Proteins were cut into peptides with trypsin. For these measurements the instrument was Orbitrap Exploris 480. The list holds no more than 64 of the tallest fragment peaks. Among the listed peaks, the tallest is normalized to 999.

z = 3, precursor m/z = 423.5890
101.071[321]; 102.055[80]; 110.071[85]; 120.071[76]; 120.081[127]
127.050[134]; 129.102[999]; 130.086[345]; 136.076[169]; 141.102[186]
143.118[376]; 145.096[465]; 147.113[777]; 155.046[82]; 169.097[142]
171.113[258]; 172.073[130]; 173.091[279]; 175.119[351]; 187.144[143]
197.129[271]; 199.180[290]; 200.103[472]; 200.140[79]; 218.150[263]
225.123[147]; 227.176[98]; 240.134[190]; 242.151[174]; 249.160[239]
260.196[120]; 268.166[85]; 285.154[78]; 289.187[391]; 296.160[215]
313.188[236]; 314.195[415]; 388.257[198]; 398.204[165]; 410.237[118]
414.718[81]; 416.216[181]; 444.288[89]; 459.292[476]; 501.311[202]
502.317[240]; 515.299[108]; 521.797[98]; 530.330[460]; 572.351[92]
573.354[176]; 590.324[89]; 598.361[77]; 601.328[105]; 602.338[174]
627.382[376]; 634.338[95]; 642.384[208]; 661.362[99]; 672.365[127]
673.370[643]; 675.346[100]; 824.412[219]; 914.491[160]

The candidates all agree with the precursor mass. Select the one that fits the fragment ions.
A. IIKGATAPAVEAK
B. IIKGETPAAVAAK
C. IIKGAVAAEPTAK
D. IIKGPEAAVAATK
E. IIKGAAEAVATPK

B, that is, IIKGETPAAVAAK. b and y ions matched to peaks: 5 for A, 13 for B, 5 for C, 4 for D and 4 for E.

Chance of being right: 99%
Matched peaks: 147.113 [y1], 218.150 [y2], 289.187 [y3], 145.096 [y3(2+)], 388.257 [y4], 459.292 [y5], 530.330 [y6], 627.382 [y7], 314.195 [y7(2+)], 914.491 [y10], 521.797 [y11(2+)], 227.176 [b2], 642.384 [b6], 129.102 [y1-H2O], 130.086 [y1-NH3], 200.140 [y2-H2O], 199.180 [a2], 240.134 [internal-PAA], 242.151 [internal-AAV], 313.188 [internal-AAVA], 410.237 [internal-PAAVA], 416.216 [internal-KGET], 102.055 [Imm-E]